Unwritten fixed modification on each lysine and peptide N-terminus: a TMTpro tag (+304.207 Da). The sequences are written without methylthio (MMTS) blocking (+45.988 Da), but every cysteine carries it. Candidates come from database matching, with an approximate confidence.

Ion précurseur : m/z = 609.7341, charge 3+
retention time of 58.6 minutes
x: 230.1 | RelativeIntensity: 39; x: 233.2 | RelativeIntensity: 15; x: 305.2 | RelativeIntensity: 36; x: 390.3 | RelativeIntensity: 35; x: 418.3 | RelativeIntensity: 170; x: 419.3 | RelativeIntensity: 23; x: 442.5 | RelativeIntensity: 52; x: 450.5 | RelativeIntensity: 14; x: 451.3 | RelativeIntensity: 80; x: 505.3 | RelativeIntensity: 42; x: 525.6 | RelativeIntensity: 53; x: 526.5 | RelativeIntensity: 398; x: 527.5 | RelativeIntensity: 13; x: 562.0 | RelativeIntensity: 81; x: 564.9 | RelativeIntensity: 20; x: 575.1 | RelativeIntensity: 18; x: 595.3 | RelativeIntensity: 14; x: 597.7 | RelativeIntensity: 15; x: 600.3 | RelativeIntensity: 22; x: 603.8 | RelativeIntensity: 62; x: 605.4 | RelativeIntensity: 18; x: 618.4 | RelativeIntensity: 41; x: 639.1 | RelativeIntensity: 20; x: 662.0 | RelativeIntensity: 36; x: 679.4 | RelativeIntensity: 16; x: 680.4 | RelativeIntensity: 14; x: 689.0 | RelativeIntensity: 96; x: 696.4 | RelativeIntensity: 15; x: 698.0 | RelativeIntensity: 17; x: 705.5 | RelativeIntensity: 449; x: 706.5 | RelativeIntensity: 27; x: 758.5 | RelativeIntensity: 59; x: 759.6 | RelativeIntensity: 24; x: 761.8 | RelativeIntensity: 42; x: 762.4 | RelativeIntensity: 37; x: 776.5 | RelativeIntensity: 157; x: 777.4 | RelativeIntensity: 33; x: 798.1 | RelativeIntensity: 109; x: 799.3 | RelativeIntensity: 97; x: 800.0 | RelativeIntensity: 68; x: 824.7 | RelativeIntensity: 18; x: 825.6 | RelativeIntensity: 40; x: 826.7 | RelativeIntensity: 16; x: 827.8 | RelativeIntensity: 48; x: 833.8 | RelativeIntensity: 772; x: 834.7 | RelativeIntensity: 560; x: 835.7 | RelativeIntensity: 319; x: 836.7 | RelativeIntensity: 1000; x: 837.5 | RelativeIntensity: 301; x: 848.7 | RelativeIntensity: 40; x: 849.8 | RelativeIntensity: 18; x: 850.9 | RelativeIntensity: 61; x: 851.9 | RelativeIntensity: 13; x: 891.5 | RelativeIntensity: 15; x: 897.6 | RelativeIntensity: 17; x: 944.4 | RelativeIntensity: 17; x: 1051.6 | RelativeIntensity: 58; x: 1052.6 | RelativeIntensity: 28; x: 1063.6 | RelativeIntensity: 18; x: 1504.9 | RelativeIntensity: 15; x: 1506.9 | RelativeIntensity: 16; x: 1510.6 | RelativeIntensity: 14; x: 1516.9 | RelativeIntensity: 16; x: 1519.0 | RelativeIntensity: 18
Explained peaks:
390.3	a1
418.3	b1
419.3	b1 iso1
442.5	y2^2
451.3	y1
505.3	b2
526.5	y4^2
562.0	y5^2
600.3	b3-18
603.8	p-18^3
618.4	b3
662.0	y7^2
689.0	b8^2
705.5	y8^2
758.5	b5-18
759.6	b5-18 iso1
776.5	b5
777.4	b5 iso1
1051.6	y4
1052.6	y4 iso1
Likeliest peptide: ISLSAPAKK - 0.99
Modifications: only the fixed ones
Chemical formula: C65[13C]21H150N14[15N]6O21
Precursor error: -0.3 ppm
Share of listed intensity explained: 32%
From protein: E3 ubiquitin-protein ligase RBBP6 (RBBP6, Q7Z6E9)
Residues: 1200-1208
Neutral mass: 1826.180 Da
Order not fixed by the main ion series: P6-A7

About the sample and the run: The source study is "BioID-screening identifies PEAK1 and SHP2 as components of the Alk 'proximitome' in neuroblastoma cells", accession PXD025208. The sample analysed here came from Homo sapiens. The digestion used trypsin. The measurements used Orbitrap Fusion Lumos as the mass spectrometer and CID for fragmentation. MS2 resolution: low (0.5 m/z tolerance).